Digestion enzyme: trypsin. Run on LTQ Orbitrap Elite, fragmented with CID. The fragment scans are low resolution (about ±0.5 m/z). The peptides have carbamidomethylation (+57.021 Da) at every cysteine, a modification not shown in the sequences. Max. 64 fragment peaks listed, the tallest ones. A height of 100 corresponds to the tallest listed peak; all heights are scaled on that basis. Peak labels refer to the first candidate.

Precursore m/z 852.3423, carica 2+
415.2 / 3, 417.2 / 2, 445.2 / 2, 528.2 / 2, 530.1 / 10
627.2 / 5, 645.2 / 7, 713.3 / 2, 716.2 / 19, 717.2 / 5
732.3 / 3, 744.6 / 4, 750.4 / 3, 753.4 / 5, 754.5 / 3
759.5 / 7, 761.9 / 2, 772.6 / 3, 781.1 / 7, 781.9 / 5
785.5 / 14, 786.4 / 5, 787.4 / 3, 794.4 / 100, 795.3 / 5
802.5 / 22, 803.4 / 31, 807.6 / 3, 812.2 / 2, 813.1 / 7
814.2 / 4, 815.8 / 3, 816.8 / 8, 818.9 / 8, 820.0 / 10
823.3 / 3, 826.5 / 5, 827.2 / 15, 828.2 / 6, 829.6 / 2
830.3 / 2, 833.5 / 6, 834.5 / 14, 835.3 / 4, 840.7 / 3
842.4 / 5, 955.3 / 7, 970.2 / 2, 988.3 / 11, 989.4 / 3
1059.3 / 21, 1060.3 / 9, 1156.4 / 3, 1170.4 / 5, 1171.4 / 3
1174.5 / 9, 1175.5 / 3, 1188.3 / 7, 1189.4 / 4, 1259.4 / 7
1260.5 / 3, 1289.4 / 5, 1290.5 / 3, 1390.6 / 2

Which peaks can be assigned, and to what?
precursor-98^2	803.4
y8	1059.3
y5	716.2
y6-17	827.2
b9	988.3
y4	530.1
b10	1174.5
y8+i	1060.3
y9	1188.3
b6	645.2
y10	1259.4
y7-17	955.3
y6-17+i	828.2
b11	1289.4
y9-18	1170.4
b6-18	627.2
y5+i	717.2
y9+i	1189.4
y10+i	1260.5
b10-18	1156.4
b10+i	1175.5
b7	732.3
y3	415.2
y9-18+i	1171.4
b9+i	989.4
b12	1390.6
b4	445.2
a4	417.2

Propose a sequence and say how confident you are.
VSEEAESQQWDTS[+79.9663]K (prob. 0.90); VSEEAESQQWDT[+79.9663]SK (prob. 0.10)
The doubt is over which residue is modified.